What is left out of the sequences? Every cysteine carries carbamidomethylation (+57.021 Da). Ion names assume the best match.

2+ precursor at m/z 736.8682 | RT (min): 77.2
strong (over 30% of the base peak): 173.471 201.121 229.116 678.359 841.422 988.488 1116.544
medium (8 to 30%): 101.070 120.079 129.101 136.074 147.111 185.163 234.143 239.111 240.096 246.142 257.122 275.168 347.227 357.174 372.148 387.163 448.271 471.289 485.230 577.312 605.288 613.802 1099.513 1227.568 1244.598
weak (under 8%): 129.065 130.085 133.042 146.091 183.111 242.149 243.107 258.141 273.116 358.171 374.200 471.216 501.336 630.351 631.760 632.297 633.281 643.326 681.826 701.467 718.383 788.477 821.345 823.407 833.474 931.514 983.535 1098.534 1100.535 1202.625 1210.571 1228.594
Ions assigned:
m/z 147.111: y1 +K
m/z 234.143: y2 +S
m/z 347.227: y3 +L
m/z 448.271: y4 +T
m/z 577.312: y5 +E
m/z 678.359: y6 +T
m/z 841.422: y7 +Y
m/z 988.488: y8 +F
m/z 1116.544: y9 +Q
m/z 1244.598: y10 +Q
m/z 229.116: b2 +DL
m/z 357.174: b3 +Q
m/z 485.230: b4 +Q
m/z 632.297: b5 +F
m/z 129.101: y1-H2O
m/z 130.085: y1-NH3
m/z 823.407: y7-H2O
m/z 1098.534: y9-H2O
m/z 1099.513: y9-NH3
m/z 1227.568: y10-NH3
m/z 613.802: y10-H2O²⁺
m/z 201.121: a2
m/z 242.149: int LQ
m/z 257.122: int QQ
m/z 101.070: Q immonium
m/z 120.079: F immonium
m/z 136.074: Y immonium
Peptide matches:
1. DLQQFYTETLSK (prob. 0.99)
Mods: none
Theoretical neutral mass: 1471.7195 Da
Error: +1.6 ppm
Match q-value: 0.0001
Order taken from the database: D1-L2

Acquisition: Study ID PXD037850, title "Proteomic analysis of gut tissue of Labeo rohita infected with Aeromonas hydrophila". Taxon: Labeo rohita. Sample conditions: material: intestine tissue; treatment: vehicle (PBS injection); time: 48 hours post infection. The protein sample was treated with trypsin for digestion. How were the spectra acquired? On Orbitrap Fusion, using HCD.